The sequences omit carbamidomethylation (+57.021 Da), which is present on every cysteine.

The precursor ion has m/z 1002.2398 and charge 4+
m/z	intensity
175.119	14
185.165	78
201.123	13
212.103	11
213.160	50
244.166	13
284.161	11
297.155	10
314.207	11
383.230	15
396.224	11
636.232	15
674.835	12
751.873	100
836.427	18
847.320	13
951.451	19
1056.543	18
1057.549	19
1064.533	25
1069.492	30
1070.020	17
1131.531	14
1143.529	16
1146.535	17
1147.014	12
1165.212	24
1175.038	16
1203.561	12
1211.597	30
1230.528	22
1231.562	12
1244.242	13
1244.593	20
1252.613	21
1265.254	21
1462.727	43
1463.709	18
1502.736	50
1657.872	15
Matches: {"VLTSLTSVLHDSKEFPNPEM(ox)FDPGHFLDENGNFKK": 0.90}
Calculated monoisotopic mass: 4004.9255 Da
Share of listed intensity explained: 65%
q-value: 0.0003
Neutral mass: 4004.930 Da
Labelled peaks: 185.165: a2+; 201.123: internal SL; 212.103: internal PN; 213.160: b2+; 314.207: b3+; 383.230: b4-H2O+; 636.232: internal PEM(ox)FD; 674.835: y11++; 751.873: y13++; 836.427: y7+; 951.451: y8+; 1064.533: y9+; 1069.492: y18++; 1175.038: y20++; 1211.597: y10+; 1231.562: y32+++; 1244.593: b33+++; 1252.613: b22++; 1265.254: y33+++; 1502.736: y13+; 1657.872: b15+

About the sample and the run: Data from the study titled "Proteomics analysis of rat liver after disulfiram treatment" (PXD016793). Source organism: Rattus norvegicus. Recorded for this sample: strain: Sprague-Dawley; material: liver; treatment: disulfiram; dose: 100 mg/kg body weight; medium: standard diet; time: 12 weeks. The protease used was trypsin. Precursors were fragmented using HCD; instrument: Q Exactive.